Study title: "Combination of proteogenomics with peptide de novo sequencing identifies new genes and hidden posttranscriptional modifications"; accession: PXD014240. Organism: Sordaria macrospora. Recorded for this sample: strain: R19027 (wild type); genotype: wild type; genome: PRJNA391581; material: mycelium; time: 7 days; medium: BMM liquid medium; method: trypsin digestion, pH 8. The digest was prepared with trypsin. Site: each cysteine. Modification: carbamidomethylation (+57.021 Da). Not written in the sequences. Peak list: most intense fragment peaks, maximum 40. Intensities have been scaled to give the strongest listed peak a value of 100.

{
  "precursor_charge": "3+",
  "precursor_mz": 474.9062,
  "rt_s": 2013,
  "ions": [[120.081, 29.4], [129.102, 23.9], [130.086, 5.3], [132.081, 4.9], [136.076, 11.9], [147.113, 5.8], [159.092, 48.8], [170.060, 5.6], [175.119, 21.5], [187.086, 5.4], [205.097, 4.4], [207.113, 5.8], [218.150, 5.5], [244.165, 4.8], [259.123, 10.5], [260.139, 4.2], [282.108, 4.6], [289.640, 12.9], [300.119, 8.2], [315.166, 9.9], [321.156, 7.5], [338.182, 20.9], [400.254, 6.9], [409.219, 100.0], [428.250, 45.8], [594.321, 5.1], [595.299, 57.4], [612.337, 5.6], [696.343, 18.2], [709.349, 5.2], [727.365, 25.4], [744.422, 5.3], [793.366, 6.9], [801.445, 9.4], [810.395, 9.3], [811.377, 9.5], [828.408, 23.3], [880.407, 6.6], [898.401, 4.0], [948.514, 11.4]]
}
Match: KGELPSDTWAYR, very strong, 99%
Chemical formula: C64H95N17O20
Precursor error: +2.0 ppm
Share of listed intensity explained: 76%
Cleavages seen: 9 of 11
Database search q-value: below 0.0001
Observed mass: 1421.697 Da
Peak annotations: 136.076 Y immonium, 159.092 W immonium, 175.119 y1, 282.108 int(PSD-H2O), 289.640 y4-NH3²⁺, 300.119 int(PSD), 315.166 b3, 321.156 y2-NH3, 338.182 y2, 400.254 a4, 409.219 y3, 428.250 b4, 594.321 b6-H2O, 595.299 y4, 612.337 b6, 696.343 y5, 709.349 b7-H2O, 727.365 b7, 793.366 y6-H2O, 810.395 b8-H2O, 811.377 y6, 828.408 b8, 898.401 y7